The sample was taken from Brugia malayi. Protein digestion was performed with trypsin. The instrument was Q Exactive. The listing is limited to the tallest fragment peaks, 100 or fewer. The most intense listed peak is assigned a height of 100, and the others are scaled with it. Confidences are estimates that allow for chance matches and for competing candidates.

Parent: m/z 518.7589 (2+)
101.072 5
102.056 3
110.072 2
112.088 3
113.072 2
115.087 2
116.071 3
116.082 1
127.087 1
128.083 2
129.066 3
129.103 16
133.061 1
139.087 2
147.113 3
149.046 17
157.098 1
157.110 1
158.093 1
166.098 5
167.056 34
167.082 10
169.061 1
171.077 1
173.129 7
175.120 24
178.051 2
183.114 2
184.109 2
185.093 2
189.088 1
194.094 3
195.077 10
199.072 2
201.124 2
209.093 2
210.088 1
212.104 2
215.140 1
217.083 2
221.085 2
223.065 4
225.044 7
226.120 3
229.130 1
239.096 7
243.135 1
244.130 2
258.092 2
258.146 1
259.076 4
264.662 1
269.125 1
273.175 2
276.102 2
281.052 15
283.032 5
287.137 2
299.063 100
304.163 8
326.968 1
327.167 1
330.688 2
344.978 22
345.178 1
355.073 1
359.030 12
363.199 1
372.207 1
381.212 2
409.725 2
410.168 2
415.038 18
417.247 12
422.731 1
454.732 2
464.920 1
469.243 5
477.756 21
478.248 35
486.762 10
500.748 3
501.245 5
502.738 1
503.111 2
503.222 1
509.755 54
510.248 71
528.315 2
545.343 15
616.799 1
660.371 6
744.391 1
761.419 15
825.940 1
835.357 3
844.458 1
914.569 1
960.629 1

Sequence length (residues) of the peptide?
Number of residues: 8.

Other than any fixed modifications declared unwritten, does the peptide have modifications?
Yes, modified as follows: oxidation on M2.

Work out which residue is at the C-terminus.
Arginine (R)

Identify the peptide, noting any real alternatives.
{"QM[+15.9949]TDKLER": "almost certain"}

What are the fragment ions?
101.072 [a1+], 102.056 [E immonium], 112.088 [R-NH3 immonium], 157.110 [y1-H2O+], 158.093 [y1-NH3+], 175.120 [y1+], 212.104 [b2-CH4SO+], 258.092 [b2-H2O+], 259.076 [b2-NH3+], 264.662 [y4-NH3++], 273.175 [y4++], 276.102 [b2+], 287.137 [y2-NH3+], 304.163 [y2+], 327.167 [int(TDK-H2O)], 330.688 [y5++], 345.178 [int(TDK)], 372.207 [y6-H2O++], 381.212 [y6++], 417.247 [y3+], 422.731 [y7-CH4SO++], 454.732 [y7++], 486.762 [p-CH4SO++], 509.755 [p-H2O++], 510.248 [p-NH3++], 528.315 [y4-NH3+], 545.343 [y4+], 660.371 [y5+], 744.391 [y6-NH3+], 761.419 [y6+], 844.458 [y7-CH4SO+]

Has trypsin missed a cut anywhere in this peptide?
1, namely after K5.

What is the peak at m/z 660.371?
You are looking at y5+ at m/z 660.371, which corresponds to the last 5 residues (DKLER), charge 1+.

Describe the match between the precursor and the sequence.
The calculated m/z comes out at 518.7582, for an error of +1.3 ppm.